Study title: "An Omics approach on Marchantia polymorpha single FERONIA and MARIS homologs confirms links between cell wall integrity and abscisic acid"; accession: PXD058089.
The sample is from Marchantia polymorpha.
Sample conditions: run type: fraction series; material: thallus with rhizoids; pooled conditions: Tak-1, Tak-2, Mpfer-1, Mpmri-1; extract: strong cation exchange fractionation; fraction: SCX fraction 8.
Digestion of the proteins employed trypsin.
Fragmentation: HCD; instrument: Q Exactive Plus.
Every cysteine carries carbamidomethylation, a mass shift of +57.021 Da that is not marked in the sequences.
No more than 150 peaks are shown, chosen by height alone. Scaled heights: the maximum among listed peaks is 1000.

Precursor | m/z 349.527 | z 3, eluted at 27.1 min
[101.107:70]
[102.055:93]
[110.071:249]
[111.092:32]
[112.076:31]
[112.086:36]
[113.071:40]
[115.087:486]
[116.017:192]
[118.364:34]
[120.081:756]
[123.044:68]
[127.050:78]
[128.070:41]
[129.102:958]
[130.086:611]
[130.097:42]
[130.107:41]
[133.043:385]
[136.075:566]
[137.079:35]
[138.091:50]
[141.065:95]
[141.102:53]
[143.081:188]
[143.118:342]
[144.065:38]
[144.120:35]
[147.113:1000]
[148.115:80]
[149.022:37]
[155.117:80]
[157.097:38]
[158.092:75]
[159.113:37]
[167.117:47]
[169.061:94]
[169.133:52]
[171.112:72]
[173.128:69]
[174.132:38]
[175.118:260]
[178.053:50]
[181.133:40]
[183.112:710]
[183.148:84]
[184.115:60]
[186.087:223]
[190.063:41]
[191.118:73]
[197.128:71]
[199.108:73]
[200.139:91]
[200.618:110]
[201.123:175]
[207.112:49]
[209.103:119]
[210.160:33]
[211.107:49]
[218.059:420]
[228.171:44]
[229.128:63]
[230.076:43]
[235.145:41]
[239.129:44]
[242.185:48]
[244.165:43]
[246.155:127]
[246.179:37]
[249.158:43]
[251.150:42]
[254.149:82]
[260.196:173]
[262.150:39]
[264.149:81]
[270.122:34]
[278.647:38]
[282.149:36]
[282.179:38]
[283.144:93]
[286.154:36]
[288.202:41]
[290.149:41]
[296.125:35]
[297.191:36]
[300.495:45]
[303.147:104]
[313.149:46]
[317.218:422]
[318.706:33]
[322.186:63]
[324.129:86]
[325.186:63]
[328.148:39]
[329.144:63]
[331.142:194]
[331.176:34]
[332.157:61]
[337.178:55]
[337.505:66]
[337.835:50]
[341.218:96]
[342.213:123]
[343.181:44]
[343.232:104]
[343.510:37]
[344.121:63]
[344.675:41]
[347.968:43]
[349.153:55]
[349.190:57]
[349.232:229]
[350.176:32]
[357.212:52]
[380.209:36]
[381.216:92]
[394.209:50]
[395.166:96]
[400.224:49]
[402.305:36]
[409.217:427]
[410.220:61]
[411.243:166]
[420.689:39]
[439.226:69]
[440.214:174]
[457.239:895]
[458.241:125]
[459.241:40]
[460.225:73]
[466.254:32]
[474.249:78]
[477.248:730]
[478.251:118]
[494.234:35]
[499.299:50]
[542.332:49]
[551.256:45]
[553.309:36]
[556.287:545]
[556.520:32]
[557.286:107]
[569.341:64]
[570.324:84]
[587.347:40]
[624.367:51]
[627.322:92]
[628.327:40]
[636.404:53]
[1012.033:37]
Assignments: 147.113 y1, 260.196 y2, 317.218 y3, 159.113 y3++, 477.248 y4, 239.129 y4++, 228.171 b2, 342.213 b3, 457.239 b4, 570.324 b5, 129.102 y1-H2O, 130.086 y1-NH3, 242.185 y2-H2O, 459.241 y4-H2O, 460.225 y4-NH3, 210.160 b2-H2O, 325.186 b3-NH3, 439.226 b4-H2O, 440.214 b4-NH3, 101.107 a1, 542.332 a5, 329.144 int VND, 331.142 int LCG, 133.043 Imm-C(cam), 130.107 y1-H2O iso1, 148.115 y1 iso1, 458.241 b4 iso1, 478.251 y4 iso1
Peptide: KVNDLCGIK, probability 99%
PTMs: only the fixed ones
Calculated mass: 1045.5590 Da
Explained intensity: 36%
Backbone bonds with an ion: 7 of 8
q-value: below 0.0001
From protein: AAA+ ATPase domain-containing protein (AXG93_4324s1190, A0A176W1N3)
Location: 51-59
Protein's organism: Marchantia polymorpha
Neutral mass: 1045.559 Da
Order not fixed by the main ion series: K1-V2